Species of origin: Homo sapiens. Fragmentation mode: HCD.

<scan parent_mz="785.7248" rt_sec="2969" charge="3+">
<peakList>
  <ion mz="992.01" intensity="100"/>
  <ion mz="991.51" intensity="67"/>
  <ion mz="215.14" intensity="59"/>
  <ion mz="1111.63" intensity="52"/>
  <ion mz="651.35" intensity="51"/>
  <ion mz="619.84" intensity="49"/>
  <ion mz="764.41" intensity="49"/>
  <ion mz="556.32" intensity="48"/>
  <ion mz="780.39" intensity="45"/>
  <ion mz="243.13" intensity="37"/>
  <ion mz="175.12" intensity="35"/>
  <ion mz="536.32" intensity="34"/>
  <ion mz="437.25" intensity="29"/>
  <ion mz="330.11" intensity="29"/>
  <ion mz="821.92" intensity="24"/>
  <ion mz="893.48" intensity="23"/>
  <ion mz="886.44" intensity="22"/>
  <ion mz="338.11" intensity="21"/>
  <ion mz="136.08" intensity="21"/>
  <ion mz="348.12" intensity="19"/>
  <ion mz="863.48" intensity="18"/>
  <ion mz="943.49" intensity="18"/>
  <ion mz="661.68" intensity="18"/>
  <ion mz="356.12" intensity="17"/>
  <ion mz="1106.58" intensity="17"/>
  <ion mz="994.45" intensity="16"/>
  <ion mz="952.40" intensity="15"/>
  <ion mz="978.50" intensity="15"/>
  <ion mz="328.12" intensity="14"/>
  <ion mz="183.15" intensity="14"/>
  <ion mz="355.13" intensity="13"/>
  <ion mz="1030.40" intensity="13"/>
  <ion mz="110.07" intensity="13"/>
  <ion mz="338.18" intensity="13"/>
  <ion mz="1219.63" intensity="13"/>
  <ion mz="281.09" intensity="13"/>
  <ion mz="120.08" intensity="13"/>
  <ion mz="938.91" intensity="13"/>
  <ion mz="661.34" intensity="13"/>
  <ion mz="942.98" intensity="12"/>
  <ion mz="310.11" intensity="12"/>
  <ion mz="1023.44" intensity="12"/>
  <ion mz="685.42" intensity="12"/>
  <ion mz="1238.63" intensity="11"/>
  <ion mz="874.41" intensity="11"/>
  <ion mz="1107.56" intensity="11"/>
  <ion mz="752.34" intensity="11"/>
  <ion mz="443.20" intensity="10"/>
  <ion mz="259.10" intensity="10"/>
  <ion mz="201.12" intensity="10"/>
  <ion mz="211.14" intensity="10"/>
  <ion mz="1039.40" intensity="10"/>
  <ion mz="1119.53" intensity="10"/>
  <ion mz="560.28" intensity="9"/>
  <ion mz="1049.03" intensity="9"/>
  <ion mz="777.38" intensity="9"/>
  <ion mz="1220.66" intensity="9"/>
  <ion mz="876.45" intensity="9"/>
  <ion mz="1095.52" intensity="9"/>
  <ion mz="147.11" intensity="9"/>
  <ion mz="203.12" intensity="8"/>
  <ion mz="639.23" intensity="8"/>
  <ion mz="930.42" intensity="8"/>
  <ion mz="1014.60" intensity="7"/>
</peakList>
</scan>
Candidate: GGGSNPLEGTQHLQDVPYVMVR via the M+1 peak (0.90)
Elemental formula: C101H160N30O33S; Theoretical neutral mass: 2353.1485 Da; Explained intensity: 35%; Source protein: Desmoglein-2 (DSG2, Q14126); Taxon: Homo sapiens; Neutral mass: 2354.153 Da (M+1 peak); Order not fixed by the main ion series: G1-S4, G9-L13, P17-V19, M20-V21
Matched peaks: 175.12 y1+ | 203.12 y3++ | 764.41 y6+ | 863.48 y7+ | 978.50 y8+ | 1106.58 y9+ | 821.92 y14++ | 886.44 y15++ | 942.98 y16++ | 991.51 y17++ | 259.10 b4+ | 355.13 b5-H2O+ | 356.12 b5-NH3+ | 752.34 b9-NH3+ | 110.07 imm. H | 136.08 imm. Y | 943.49 y16++ isotope | 992.01 y17++ isotope